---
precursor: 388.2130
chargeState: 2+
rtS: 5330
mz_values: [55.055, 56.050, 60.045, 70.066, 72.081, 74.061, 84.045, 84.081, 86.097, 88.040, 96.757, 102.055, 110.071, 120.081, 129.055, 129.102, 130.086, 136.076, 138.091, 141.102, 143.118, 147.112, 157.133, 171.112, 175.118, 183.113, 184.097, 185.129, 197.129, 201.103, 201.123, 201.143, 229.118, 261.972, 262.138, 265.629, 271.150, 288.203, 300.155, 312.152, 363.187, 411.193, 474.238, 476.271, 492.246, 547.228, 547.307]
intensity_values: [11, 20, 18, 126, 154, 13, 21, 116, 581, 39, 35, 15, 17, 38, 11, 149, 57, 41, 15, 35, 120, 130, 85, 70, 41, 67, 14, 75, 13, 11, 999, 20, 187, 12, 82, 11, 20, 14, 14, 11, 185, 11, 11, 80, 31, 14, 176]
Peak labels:
| m/z | ion |
|---|---|
| 147.112 | y1 +K |
| 262.138 | y2 +D |
| 363.187 | y3 +T |
| 476.271 | y4 +I |
| 547.307 | y5 +A |
| 229.118 | b2 +DL |
| 300.155 | b3 +A |
| 129.102 | y1-H2O |
| 130.086 | y1-NH3 |
| 88.040 | a1 |
| 201.123 | a2 |
| 157.133 | int LA-CO |
| 185.129 | int LA |
| 74.061 | immonium T |
| 84.081 | immonium K-NH3 |
| 86.097 | immonium L/I |
Proposed peptide: DLAITDK
Posterior probability: 95%
Mods: none; Monoisotopic mass: 774.4123 Da; Mass error: -1.1 ppm; Explained intensity: 74%; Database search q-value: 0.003; From protein: Aminopeptidase (TRIADDRAFT_36517, B3S7T8); Location: 50-56; Order taken from the database: D1-L2

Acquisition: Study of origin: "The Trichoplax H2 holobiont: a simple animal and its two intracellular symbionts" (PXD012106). Sample: Trichoplax sp. H2. Sample details: material: whole animals. Cleaved with trypsin. The fragmentation method was HCD, and the measurements were made on Q Exactive.